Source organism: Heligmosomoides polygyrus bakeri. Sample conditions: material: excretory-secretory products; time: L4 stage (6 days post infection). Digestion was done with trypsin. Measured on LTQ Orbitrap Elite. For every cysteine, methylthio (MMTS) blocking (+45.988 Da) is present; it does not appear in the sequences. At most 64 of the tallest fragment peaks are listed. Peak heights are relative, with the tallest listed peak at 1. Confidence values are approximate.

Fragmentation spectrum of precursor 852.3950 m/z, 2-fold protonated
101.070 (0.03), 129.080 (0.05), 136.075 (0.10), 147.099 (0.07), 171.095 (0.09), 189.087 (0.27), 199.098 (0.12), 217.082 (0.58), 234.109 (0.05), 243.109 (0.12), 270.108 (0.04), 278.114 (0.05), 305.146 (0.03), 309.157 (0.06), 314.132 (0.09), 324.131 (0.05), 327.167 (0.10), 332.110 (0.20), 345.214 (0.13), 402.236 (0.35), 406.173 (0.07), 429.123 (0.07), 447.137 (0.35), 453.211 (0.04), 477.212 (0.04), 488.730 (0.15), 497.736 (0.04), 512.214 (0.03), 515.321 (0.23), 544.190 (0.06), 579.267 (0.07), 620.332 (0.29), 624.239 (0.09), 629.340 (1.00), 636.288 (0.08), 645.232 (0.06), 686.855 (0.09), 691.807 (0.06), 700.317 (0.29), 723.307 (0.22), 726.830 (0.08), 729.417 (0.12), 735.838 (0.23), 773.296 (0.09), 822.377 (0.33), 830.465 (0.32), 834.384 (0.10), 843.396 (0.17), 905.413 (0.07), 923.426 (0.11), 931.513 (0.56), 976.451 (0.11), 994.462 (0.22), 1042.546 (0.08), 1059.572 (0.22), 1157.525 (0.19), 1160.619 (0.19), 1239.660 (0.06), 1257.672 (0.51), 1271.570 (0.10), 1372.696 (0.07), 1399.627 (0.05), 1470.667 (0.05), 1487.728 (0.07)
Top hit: SEDDPTQTTVDLGPTK (0.90)
Formula: C70H114N18O31 | Theoretical neutral mass: 1702.7897 Da | Intensity explained: 63% | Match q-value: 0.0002 | Source protein: MARVEL domain-containing protein (HPBE_LOCUS15435, A0A183G2C8) | Location: 4-19 | Species: Heligmosomoides polygyrus
Fragment ions: 101.070 -> Imm-Q; 189.087 -> a2; 217.082 -> b2; 309.157 -> internal-PTQ-H2O; 327.167 -> internal-PTQ; 332.110 -> b3; 345.214 -> y3; 402.236 -> y4; 429.123 -> b4-H2O; 447.137 -> b4; 515.321 -> y5; 544.190 -> b5; 620.332 -> y12-H2O 2+; 629.340 -> y12 2+; 645.232 -> b6; 686.855 -> y13 2+; 729.417 -> y7; 773.296 -> b7; 830.465 -> y8; 843.396 -> parent-H2O 2+; 931.513 -> y9; 1042.546 -> y10-NH3; 1059.572 -> y10; 1160.619 -> y11; 1239.660 -> y12-H2O; 1257.672 -> y12; 1372.696 -> y13; 1487.728 -> y14